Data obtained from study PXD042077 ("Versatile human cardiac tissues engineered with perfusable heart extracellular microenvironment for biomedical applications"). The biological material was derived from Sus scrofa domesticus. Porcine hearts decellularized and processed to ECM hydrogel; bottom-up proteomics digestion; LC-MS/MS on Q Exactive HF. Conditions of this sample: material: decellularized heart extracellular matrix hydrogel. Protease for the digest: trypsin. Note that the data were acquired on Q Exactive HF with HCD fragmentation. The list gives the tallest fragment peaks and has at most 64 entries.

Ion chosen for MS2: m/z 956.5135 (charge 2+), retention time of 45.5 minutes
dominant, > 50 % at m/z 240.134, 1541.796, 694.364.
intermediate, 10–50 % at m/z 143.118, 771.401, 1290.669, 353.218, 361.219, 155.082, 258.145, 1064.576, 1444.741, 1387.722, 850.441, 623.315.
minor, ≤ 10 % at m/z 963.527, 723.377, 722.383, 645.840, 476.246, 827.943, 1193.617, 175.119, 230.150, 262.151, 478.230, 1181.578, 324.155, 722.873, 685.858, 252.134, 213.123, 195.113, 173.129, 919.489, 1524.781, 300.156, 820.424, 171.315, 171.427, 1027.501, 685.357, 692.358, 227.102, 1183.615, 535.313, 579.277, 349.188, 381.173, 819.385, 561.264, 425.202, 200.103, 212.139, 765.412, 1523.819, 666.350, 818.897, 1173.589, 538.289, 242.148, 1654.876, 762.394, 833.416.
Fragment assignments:
143.118: a1
155.082: int PG
175.119: y1
195.113: int PP
227.102: int PE
230.150: a2
240.134: b2-H2O
242.148: int LQ
252.134: int PGP
258.145: b2
262.151: y2
324.155: int PPE
349.188: int PGPP
353.218: b3-H2O
361.219: y3
425.202: int PPET
476.246: y4
478.230: int PGPPE
538.289: int PPETL
579.277: int PGPPET
623.315: y5
645.840: y11++
666.350: int PPETLQ
685.357: y12-H2O++
685.858: y12-NH3++
694.364: y12++
722.383: y6
722.873: y13++
762.394: y14-H2O++
771.401: y14++
827.943: y15++
833.416: y7-NH3
850.441: y7
963.527: y8
1064.576: y9
1193.617: y10
1290.669: y11
1387.722: y12
1444.741: y13
1524.781: y14-NH3
1541.796: y14
1654.876: y15
Candidate peptides:
#1 [Carbamidomethyl]-ISIPGPPETLQVFDVSR, 65%
#2 none of these, 35%